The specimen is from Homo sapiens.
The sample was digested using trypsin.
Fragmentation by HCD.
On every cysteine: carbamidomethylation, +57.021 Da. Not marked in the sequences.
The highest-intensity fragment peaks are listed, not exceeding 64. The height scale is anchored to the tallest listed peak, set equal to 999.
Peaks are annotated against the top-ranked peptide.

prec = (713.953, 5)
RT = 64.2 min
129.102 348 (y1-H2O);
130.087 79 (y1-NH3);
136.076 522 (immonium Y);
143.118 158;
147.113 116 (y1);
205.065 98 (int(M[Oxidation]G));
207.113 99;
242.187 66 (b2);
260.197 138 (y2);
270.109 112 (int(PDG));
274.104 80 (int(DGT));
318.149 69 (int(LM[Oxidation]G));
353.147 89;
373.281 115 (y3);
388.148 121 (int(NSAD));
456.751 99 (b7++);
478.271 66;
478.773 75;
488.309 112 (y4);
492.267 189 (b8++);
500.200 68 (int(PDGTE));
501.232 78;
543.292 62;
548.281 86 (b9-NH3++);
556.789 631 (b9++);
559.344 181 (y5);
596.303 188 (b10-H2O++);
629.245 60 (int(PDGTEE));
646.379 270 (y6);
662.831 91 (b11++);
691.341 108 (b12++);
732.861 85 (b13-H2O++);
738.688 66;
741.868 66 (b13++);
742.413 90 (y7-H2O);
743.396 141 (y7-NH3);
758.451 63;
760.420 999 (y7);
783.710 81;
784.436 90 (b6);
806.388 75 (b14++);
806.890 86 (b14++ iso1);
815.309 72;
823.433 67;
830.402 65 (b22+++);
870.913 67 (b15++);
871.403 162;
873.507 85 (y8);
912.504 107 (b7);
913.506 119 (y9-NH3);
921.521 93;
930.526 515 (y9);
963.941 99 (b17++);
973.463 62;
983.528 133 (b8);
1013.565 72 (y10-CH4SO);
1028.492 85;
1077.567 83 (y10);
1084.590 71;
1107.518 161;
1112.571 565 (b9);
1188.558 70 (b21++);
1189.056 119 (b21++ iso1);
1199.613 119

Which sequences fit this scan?
- LKQREEQAEPDGTEEADKSAYLM[Oxidation]GLNSADLLK, 99%